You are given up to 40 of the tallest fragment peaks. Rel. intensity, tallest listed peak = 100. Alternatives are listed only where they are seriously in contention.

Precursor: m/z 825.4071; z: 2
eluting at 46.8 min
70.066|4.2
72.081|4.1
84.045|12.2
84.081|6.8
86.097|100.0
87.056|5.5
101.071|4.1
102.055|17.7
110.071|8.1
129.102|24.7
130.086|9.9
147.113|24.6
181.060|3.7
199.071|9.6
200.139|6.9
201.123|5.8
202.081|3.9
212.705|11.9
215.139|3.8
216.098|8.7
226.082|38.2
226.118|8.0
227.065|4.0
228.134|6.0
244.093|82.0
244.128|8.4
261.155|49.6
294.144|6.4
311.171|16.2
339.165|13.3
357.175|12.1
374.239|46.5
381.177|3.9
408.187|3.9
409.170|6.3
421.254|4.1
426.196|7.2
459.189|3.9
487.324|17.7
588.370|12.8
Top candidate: ENLSNEDM(ox)LTILNK (confidence 99%)
Elemental formula: C68H116N18O27S
Monoisotopic mass: 1648.7978 Da
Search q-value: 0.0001
Measured neutral mass: 1648.800 Da
Annotated peaks: 86.097 -> imm. L/I, 244.093 -> b2, 261.155 -> y2, 374.239 -> y3, 226.082 -> b2-H2O, 129.102 -> y1-H2O, 147.113 -> y1, 487.324 -> y4, 102.055 -> a1, 339.165 -> b3-H2O, 588.370 -> y5, 84.045 -> imm. E-H2O, 357.175 -> b3, 130.086 -> y1-NH3, 216.098 -> a2, 244.128 -> y2-NH3, 426.196 -> b4-H2O, 200.139 -> internal NL-CO, 84.081 -> imm. K-NH3, 228.134 -> internal NL, 201.123 -> internal LS, 87.056 -> imm. N, 227.065 -> b2-NH3, 202.081 -> internal SN, 215.139 -> internal LT

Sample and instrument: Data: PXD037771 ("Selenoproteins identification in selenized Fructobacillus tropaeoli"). The sample derives from Fructobacillus tropaeoli. Recorded for this sample: strain: CRL 2034; material: cell-free extract; medium: MRSf; time: 24 h growth; extract: size-exclusion chromatography selenium peak fraction, trypsin digest. The protease here was trypsin. Acquisition: HCD on Q Exactive HF.